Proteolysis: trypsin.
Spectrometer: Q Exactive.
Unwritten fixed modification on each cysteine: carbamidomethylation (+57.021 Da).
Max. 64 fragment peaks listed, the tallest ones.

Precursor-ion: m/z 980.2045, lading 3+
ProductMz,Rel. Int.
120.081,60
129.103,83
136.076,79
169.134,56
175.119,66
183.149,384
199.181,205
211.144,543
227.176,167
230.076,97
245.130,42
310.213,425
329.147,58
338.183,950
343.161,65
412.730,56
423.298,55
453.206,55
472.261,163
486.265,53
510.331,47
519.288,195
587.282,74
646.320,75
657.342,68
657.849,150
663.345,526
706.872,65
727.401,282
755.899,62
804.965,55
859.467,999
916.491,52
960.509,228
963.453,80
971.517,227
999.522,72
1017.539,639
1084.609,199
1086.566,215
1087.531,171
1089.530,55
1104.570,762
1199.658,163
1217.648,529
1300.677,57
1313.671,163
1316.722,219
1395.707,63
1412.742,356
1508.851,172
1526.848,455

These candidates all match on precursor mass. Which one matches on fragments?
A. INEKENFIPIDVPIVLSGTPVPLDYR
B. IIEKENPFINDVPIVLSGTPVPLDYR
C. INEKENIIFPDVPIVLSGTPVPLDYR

Answer: B

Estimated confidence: 99%
Fragment ions: imm F = 120.081, imm Y = 136.076, y_1 = 175.119, int(PI-CO) = 183.149, a_2 = 199.181, int(PI) = 211.144, b_2 = 227.176, int(ND) = 230.076, int(PF) = 245.130, int(VPI) = 310.213, int(NDV) = 329.147, y_2 = 338.183, int(IND) = 343.161, b_7++ = 412.730, int(PIVL) = 423.298, y_3 = 453.206, b_8++ = 486.265, int(PIVLS) = 510.331, int(PFIND) = 587.282, y_5-NH3 = 646.320, b_11++ = 657.342, y_5 = 663.345, b_12++ = 706.872, b_6 = 727.401, y_15-NH3++ = 804.965, y_7 = 859.467, y_8 = 960.509, b_8 = 971.517, y_9-H2O = 999.522, y_9 = 1017.539, b_9 = 1084.609, y_10-H2O = 1086.566, y_10-NH3 = 1087.531, y_10 = 1104.570, y_11-H2O = 1199.658, y_11 = 1217.648, b_11 = 1313.671, y_12 = 1316.722, b_12-NH3 = 1395.707, b_12 = 1412.742, y_14-H2O = 1508.851, y_14 = 1526.848